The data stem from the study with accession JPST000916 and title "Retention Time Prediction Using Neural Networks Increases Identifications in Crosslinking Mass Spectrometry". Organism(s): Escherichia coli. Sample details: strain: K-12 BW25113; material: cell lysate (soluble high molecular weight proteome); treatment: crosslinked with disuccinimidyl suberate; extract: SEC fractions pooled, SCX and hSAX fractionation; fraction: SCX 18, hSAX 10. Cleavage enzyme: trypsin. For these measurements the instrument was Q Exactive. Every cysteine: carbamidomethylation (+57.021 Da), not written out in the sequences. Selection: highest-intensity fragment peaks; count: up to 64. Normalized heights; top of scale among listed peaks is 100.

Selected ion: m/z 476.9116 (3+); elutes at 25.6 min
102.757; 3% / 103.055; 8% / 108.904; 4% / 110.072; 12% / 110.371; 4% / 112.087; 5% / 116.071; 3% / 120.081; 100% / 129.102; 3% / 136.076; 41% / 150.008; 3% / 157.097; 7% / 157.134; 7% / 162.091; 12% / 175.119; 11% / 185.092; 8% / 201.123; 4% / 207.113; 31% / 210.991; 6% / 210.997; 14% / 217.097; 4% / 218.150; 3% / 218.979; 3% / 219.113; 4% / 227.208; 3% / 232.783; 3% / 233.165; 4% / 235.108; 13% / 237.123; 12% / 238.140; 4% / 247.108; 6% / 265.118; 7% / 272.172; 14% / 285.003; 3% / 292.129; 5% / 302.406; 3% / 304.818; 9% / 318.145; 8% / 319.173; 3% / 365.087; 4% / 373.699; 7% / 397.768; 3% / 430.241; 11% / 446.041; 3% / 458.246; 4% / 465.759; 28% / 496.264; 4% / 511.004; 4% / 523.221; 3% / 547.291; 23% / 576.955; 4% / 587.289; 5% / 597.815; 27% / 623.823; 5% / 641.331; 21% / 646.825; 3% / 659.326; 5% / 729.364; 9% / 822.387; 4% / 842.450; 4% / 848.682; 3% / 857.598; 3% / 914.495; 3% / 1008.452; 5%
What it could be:
1) FSTYAIAAERGSR - very strong, 99%
Calculated mass: 1427.7157 Da
Backbone bonds with an ion: 9 of 12
Species: Escherichia coli
Order not shown by the fragments: A7-E9, G11-S12
Peak labels: 175.119 [y1], 319.173 [y3], 238.140 [y4++], 373.699 [y7++], 430.241 [y8++], 465.759 [y9++], 547.291 [y10++], 597.815 [y11++], 641.331 [y12++], 235.108 [b2], 458.246 [y4-NH3], 587.289 [y5-NH3], 729.364 [y7-NH3], 842.450 [y8-NH3], 217.097 [b2-H2O], 318.145 [b3-H2O], 207.113 [a2], 237.123 [int. TY-CO], 247.108 [int. TY-H2O], 265.118 [int. TY], 112.087 [immonium R-NH3], 120.081 [immonium F], 136.076 [immonium Y]